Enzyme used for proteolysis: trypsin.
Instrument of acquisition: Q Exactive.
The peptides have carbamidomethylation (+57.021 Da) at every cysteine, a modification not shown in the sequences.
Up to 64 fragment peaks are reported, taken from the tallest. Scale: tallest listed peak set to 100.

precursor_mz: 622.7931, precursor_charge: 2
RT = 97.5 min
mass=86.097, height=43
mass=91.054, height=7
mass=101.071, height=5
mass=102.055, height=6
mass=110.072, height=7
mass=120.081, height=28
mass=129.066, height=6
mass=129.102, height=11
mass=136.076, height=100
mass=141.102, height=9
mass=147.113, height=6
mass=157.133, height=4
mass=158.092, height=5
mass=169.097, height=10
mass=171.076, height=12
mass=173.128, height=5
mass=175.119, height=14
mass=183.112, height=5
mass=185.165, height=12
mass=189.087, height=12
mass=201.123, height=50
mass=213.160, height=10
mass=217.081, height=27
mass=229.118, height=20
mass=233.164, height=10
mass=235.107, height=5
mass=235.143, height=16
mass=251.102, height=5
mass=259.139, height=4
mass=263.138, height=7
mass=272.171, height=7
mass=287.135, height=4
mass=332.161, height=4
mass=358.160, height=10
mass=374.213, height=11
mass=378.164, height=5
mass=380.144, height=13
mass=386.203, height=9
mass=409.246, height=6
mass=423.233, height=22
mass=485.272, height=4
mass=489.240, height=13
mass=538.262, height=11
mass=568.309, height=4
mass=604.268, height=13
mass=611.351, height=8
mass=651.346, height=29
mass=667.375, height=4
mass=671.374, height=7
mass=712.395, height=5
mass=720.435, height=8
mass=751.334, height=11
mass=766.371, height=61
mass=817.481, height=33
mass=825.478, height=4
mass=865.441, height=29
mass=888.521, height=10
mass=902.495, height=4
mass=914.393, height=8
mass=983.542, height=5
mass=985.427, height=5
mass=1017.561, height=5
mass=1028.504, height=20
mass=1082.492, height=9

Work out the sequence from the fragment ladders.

The precursor sits at m/z 622.7931 with charge 2+, so the neutral mass is 1243.572 Da.

The y ions, taken from the C-terminus, build up from water plus a proton (19.018):
y1 175.119: +156.101 = R
y3 423.233: +248.114 = a mass that would fit F + T
y4 538.262: +115.029 = D
y5 651.346: +113.084 = L/I
y6 766.371: +115.025 = D
y7 865.441: +99.070 = V
y8 1028.504: +163.063 = Y
How far from the last y ion to MH+? 216.07 = a mass that would fit D + T, or E + S

Start at 1.007 (a proton) and follow the b series from the N-terminus:
b2 217.081: +216.074 = a mass that would fit D + T, or E + S
b3 380.144: +163.063 = Y

Result: {216.074}YVDLD{248.114}R, incomplete where a mass is shown. L is written for L/I.

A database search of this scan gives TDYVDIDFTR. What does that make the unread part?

216.074: TD, 216.075 by calculation
248.114: FT, 248.116 by calculation
The whole peptide comes to 1243.572 Da, against 1243.572 measured.

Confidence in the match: 0.99
What each peak is: 86.097 (imm L/I), 120.081 (imm F), 136.076 (imm Y), 158.092 (y1-NH3+), 175.119 (y1+), 189.087 (a2+), 201.123 (internal-DI-CO), 217.081 (b2+), 229.118 (internal-DI), 235.143 (internal-YV-CO), 259.139 (y2-NH3+), 263.138 (internal-YV), 378.164 (internal-DYV), 380.144 (b3+), 423.233 (y3+), 538.262 (y4+), 651.346 (y5+), 766.371 (y6+), 865.441 (y7+), 1028.504 (y8+)